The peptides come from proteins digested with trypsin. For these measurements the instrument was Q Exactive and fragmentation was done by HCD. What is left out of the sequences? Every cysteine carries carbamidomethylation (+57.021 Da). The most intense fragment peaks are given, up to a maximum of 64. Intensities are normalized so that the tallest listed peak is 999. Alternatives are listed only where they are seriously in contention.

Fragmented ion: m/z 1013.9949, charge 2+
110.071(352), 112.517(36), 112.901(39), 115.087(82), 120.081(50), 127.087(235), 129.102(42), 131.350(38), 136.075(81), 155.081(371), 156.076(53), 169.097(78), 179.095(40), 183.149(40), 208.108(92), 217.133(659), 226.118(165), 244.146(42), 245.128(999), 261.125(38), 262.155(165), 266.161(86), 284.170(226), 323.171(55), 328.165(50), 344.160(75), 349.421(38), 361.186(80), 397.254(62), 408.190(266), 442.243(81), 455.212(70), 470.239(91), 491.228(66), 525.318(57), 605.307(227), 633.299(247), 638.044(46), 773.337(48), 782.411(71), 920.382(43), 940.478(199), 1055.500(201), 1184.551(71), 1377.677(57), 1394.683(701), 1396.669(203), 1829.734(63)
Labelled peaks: {"immonium H": 110.071, "immonium F": 120.081, "a2": 127.087, "y1-H2O": 129.102, "immonium Y": 136.075, "b2": 155.081, "internal PA": 169.097, "b3-H2O": 208.108, "internal PF-CO": 217.133, "b3": 226.118, "internal PF": 245.128, "y2-H2O": 266.161, "y2": 284.170, "b4": 323.171, "y3": 397.254, "internal PFY": 408.190, "a5": 442.243, "internal PLED": 455.212, "b5": 470.239, "y4": 525.318, "a6": 605.307, "b6": 633.299, "y7": 782.411, "y9": 940.478, "y10": 1055.500, "y11": 1184.551, "y13": 1394.683}
Plausible peptides:
1) GPAPFYPLEDGTAGEQLHK | 99%
Error: -2.1 ppm | Share of listed intensity explained: 81% | Bonds covered: 12 of 18 | Measured neutral mass: 2025.975 Da | Residues the ladder does not order: G1-P2, P7-L8, G11-T12, A13-E15, H18-K19